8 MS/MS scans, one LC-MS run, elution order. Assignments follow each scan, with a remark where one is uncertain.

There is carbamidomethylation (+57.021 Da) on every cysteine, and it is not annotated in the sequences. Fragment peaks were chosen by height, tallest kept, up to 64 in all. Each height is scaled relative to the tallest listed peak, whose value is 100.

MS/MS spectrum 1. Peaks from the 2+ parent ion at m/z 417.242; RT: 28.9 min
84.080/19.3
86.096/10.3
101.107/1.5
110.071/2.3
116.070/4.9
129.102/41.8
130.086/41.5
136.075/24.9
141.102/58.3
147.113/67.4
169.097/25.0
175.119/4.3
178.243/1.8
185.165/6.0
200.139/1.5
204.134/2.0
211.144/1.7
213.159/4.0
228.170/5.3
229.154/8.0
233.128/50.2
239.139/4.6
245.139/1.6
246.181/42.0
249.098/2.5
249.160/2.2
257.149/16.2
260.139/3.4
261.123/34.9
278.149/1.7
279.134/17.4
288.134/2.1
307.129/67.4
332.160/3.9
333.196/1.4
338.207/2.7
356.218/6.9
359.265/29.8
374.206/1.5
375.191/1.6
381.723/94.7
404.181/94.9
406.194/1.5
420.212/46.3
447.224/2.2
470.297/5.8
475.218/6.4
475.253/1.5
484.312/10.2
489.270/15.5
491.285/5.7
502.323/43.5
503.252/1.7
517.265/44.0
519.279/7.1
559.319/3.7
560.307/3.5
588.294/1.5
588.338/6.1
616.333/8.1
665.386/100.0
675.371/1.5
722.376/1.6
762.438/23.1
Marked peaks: y_1 (147.113), y_2 (246.181), y_3 (359.265), y_4 (502.323), y_5 (665.386), y_5(2+) (333.196), y_6 (762.438), y_6(2+) (381.723), b_2 (169.097), b_3 (332.160), b_4 (475.218), y_1-18 (129.102), y_1-17 (130.086), y_2-18 (228.170), y_2-17 (229.154), y_4-18 (484.312), a_2 (141.102), a_4 (447.224), internal LV-28 (185.165), internal LV (213.159), internal PY-28 (233.128), internal E[+14.0157]L-18 (239.139), internal E[+14.0157]L (257.149), internal PY (261.123), internal YE[+14.0157]-28 (279.134), internal YE[+14.0157] (307.129), internal E[+14.0157]LV-18 (338.207), internal E[+14.0157]LV (356.218), internal PYE[+14.0157] (404.181), internal YE[+14.0157]L (420.212), internal PYE[+14.0157]L (517.265), internal YE[+14.0157]LV (519.279), internal PYE[+14.0157]LV (616.333), imm K-17 (84.080), imm L/I (86.096), imm K (101.107), imm Y (136.075)
Call: APYE[+14.0157]LVK
Est. probability: 90%
Source protein: Pyridoxal 5'-phosphate synthase subunit PdxS (pdxS, A0A0S3UJQ7)
Residues whose order the peaks leave open: none

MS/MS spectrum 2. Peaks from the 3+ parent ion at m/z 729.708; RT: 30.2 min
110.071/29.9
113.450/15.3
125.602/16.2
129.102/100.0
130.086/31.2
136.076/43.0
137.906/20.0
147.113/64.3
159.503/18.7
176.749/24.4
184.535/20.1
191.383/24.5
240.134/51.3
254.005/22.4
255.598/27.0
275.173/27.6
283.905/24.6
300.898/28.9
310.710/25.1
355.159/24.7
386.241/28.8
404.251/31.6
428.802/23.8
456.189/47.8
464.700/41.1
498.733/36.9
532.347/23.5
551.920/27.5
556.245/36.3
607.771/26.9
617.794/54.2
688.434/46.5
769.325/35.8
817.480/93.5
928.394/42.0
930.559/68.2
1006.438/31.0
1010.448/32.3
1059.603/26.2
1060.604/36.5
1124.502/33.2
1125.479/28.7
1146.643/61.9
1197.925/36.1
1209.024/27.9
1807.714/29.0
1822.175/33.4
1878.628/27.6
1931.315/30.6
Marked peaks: y_1 (147.113), y_4 (404.251), y_5 (532.347), y_7 (688.434), y_8 (817.480), y_9 (930.559), y_10 (1059.603), y_11 (1146.643), b_2 (240.134), b_3 (355.159), b_8 (928.394), b_8(2+) (464.700), y_1-18 (129.102), y_1-17 (130.086), y_4-18 (386.241), b_8-17(2+) (456.189), b_10-17(2+) (556.245)
Call: [+26.0157]-VNDKNCGNLSEIEGVKGTVK
Est. probability: 85%
Residues whose order the peaks leave open: V1-N2, K4-N8, G14-V15, G17-V19

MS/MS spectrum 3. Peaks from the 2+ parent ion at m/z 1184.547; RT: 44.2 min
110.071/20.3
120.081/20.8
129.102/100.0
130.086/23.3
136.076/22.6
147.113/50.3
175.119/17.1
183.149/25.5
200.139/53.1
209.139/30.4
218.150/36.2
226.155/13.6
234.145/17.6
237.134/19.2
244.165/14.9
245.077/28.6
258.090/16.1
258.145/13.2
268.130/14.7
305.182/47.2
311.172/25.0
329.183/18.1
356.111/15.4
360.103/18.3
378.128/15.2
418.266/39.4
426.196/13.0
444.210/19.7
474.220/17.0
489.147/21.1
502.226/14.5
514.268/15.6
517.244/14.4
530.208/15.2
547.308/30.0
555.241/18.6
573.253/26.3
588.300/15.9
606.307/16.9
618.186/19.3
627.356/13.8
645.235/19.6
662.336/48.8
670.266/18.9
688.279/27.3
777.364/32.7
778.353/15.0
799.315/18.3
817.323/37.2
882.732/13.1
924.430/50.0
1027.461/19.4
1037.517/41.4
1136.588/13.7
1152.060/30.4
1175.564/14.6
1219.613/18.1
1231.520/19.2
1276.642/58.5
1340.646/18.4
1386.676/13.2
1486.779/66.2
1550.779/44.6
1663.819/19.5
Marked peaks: y_1 (147.113), y_2 (218.150), y_3 (305.182), y_4 (418.266), y_5 (547.308), y_6 (662.336), y_7 (777.364), y_8 (924.430), y_9 (1037.517), y_10 (1136.588), y_12 (1340.646), y_14 (1550.779), b_2 (200.139), b_3 (329.183), b_4 (444.210), b_5 (573.253), b_6 (688.279), b_7 (817.323), b_9 (1027.461), b_11 (1231.520), y_1-18 (129.102), y_1-17 (130.086), y_12-64 (1276.642), y_14-64 (1486.779), b_3-18 (311.172), b_4-18 (426.196), b_5-18 (555.241), b_6-18 (670.266), b_7-18 (799.315), internal ED (245.077), internal KE (258.145), internal DED (360.103), internal FDD (378.128), internal EDED (489.147), internal PIGM[+15.9949]V (514.268), internal PIGM[+15.9949]VI (627.356), imm F (120.081)
Call: AKEDEDEPIGM[+15.9949]VIFDDELSAK isolated at M+1
Est. probability: 99%
Source protein: GTPase HflX (hflX, A0A2D3L857)
Residues whose order the peaks leave open: A1-K2, P8-I9, G10-M11

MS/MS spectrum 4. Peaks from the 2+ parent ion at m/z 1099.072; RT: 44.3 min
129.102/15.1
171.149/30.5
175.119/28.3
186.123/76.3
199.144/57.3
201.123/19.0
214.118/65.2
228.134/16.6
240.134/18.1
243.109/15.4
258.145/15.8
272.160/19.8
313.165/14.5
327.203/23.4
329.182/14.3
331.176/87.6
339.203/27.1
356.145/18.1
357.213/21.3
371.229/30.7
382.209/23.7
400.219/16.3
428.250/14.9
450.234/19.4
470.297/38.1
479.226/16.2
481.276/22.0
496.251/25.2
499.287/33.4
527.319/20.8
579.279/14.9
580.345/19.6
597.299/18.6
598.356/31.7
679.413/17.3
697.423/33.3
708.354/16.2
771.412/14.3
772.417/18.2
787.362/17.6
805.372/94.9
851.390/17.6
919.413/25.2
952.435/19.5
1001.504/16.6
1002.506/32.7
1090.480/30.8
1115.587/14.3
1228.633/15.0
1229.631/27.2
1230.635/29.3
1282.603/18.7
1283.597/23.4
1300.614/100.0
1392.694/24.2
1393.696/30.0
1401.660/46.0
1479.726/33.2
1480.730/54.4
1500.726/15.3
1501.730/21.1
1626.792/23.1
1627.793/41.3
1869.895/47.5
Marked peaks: y_3 (450.234), y_4 (579.279), y_6 (805.372), y_7 (919.413), y_9 (1090.480), y_11 (1300.614), y_12 (1401.660), y_13 (1500.726), b_2 (199.144), b_8 (697.423), y_1-18 (129.102), y_2-18 (331.176), y_6-18 (787.362), y_11-18 (1282.603), y_11-17 (1283.597), b_8-18 (679.413), a_2 (171.149), internal GLG (228.134), internal VTG-18 (240.134), internal VTG (258.145), internal TGL (272.160), internal TGLG (329.182), internal PEE (356.145), internal VVTG (357.213), internal VTGL (371.229), internal PLGN (382.209), internal PLGNN (496.251), y_13 isotope (1501.730)
Call: VVVTGLGAVTPLGNNPEETW[+15.9949]K
Est. probability: 40%

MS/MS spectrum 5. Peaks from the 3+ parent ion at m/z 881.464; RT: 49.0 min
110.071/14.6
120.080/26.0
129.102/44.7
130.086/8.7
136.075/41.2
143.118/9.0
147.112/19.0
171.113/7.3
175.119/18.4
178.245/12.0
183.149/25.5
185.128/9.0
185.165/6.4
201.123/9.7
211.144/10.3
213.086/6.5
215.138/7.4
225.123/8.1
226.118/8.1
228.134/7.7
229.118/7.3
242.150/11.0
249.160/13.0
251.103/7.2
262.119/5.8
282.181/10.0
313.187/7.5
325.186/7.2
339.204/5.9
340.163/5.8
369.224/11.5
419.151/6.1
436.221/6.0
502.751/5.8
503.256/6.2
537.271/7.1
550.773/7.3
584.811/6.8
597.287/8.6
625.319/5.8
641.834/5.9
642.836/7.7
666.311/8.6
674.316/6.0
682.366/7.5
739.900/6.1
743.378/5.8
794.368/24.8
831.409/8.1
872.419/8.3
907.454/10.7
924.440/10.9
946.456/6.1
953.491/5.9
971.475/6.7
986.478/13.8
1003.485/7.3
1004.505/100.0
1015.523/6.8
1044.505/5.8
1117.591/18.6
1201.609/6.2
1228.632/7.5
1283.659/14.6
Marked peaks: y_1 (147.112), y_4 (537.271), y_5 (666.311), y_7 (794.368), y_8 (907.454), y_9 (1004.505), y_9(2+) (502.751), y_10 (1117.591), b_9 (1003.485), b_10(2+) (550.773), b_12(2+) (642.836), y_1-18 (129.102), y_1-17 (130.086), y_11-17 (1228.632), b_6-18 (743.378), b_8-17 (872.419), b_8-18(2+) (436.221), internal LGA (242.150), internal PIA (282.181), internal AIQ (313.187), internal NPI (325.186), internal QIP (339.204), internal GANP (340.163), internal PIGAEE (597.287), imm F (120.080), y_9(2+) isotope (503.256)
Call: QM[+31.9898]KDILGANPIAIQIPIGAEENFK
Est. probability: 35%

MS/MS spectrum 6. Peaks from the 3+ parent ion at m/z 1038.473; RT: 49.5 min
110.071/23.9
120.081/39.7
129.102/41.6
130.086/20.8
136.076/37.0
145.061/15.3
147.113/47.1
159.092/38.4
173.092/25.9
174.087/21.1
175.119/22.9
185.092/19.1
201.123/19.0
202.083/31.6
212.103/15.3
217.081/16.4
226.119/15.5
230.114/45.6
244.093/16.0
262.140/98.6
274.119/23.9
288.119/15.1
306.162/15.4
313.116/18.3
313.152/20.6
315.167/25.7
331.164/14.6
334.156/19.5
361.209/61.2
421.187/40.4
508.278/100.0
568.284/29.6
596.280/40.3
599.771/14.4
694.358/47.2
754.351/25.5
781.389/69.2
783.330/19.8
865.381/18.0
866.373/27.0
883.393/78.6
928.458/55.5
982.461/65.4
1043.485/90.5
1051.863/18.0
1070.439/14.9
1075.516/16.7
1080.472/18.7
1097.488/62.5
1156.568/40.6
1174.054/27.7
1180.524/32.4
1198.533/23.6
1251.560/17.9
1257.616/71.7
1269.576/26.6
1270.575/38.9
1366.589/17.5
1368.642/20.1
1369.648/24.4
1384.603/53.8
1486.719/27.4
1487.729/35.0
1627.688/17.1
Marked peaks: y_1 (147.113), y_2 (262.140), y_3 (361.209), y_4 (508.278), y_5 (694.358), y_6 (781.389), y_7 (928.458), y_8 (1043.485), y_9 (1156.568), y_10 (1257.616), y_12 (1486.719), b_2 (202.083), b_3 (315.167), b_6 (596.280), b_8 (754.351), b_9 (883.393), b_10 (982.461), b_11 (1097.488), b_12 (1198.533), b_12(2+) (599.771), b_13 (1269.576), b_14 (1384.603), y_1-18 (129.102), y_1-17 (130.086), y_11-17 (1368.642), b_9-18 (865.381), b_9-17 (866.373), b_12-18 (1180.524), b_13-18 (1251.560), b_14-18 (1366.589), a_2 (174.087), a_6 (568.284), internal SG (145.061), internal TA (173.092), internal SL (201.123), internal TQ-18 (212.103), internal DT (217.081), internal TQ (230.114), internal SW (274.119), internal GTE (288.119), internal WF-28 (306.162), internal TQT-18 (313.152), internal TQT (331.164), internal WF (334.156), internal FSW (421.187), imm H (110.071), imm F (120.081), imm W (159.092), b_13 isotope (1270.575), y_11-17 isotope (1369.648), y_12 isotope (1487.729)
Call: NSLSGHGTEVDTADNGATQTLDFSWFVDK isolated at M+1
Est. probability: 50%
Runners-up: NSLSGHGTEVDTADN[+0.9840]GATQTLDFSWFVDK (confidence 40%)

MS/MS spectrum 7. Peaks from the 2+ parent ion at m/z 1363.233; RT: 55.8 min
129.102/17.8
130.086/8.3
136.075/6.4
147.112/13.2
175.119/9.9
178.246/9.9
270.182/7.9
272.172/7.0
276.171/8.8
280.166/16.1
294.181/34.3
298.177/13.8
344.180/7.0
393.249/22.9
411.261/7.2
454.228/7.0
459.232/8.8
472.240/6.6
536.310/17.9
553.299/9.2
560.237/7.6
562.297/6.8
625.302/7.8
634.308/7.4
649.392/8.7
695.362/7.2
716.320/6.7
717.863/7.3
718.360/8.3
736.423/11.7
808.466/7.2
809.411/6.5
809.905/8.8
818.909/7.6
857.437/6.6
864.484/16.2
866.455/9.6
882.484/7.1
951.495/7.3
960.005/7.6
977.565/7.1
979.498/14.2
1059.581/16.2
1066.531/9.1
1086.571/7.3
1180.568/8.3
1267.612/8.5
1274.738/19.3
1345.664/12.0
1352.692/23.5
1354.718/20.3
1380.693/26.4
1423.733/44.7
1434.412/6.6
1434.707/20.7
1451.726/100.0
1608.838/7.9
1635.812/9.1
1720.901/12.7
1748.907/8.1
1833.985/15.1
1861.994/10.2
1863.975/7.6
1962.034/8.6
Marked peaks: y_1 (147.112), y_2 (294.181), y_3 (393.249), y_4 (536.310), y_5 (649.392), y_6 (736.423), y_8 (864.484), y_9 (977.565), y_12 (1274.738), b_4 (459.232), b_8 (979.498), b_9 (1066.531), b_10 (1180.568), b_11 (1267.612), b_12 (1380.693), b_13 (1451.726), b_15 (1635.812), b_16 (1748.907), b_17 (1861.994), b_18(2+) (960.005), y_1-18 (129.102), y_1-17 (130.086), y_2-18 (276.171), b_13-17 (1434.707), b_15-18(2+) (809.411), b_15-17(2+) (809.905), b_18-17(2+) (951.495), b_21-18(2+) (1086.571), a_12 (1352.692), a_13 (1423.733), a_16 (1720.901), a_17 (1833.985), p-17(2+) (1354.718), internal PSI-18 (280.166), internal PSI (298.177), internal SLE[+14.0157] (344.180), internal PSII (411.261), imm Y (136.075)
Call: QSSRPYLFSNSLAPSIIGASLE[+14.0157]VFK
Est. probability: 90%
Source protein: 2-amino-3-ketobutyrate coenzyme A ligase (kbl, A0A2G9II59)
Residues whose order the peaks leave open: Q1-R4, P5-F8, P14-S15

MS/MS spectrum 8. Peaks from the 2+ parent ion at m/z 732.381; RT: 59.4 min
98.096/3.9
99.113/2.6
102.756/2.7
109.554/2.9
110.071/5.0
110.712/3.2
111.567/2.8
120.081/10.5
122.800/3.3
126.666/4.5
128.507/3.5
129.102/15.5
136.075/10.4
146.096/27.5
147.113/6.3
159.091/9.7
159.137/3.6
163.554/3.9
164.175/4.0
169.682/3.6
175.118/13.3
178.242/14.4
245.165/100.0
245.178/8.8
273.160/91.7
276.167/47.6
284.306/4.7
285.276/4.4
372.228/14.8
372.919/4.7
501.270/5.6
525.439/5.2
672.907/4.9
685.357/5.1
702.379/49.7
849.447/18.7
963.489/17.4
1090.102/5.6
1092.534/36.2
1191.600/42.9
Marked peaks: y_1 (175.118), y_2 (276.167), y_6 (702.379), y_7 (849.447), y_8 (963.489), y_9 (1092.534), y_10 (1191.600), b_2 (273.160), b_3 (372.228), b_4 (501.270), y_6-17 (685.357), a_1 (98.096), a_2 (245.165), imm F (120.081)
Call: [+26.0157]-VFVENFPITDTR
Est. probability: 85%
Source protein: DNA-directed RNA polymerase (rpoB, K4LMZ7)
Residues whose order the peaks leave open: V1-F2, P7-D10

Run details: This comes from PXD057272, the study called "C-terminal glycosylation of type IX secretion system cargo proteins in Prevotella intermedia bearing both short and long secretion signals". Source organism: Prevotella intermedia ATCC 25611 = DSM 20706. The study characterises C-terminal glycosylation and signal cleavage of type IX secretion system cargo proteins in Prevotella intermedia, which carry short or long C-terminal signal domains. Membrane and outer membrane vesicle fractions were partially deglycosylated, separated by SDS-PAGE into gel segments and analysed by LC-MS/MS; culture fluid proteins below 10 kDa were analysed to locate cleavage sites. Anaerobic culture 24 h; membrane, vesicle and culture fluid fractions; partial TFMS deglycosylation; SDS-PAGE into 12 gel segments, in-gel trypsin digestion; nanoLC-MS/MS on Orbitrap Fusion Lumos with FAIMS (-25/-45 V), HCD and targeted CID. Experimental condition: strain: ATCC 25611; medium: brain-heart infusion and tryptic soy broth with hemin, vitamin K and cysteine; time: 24 h growth. Proteolytic enzyme: trypsin. Instrument used: Orbitrap Fusion Lumos.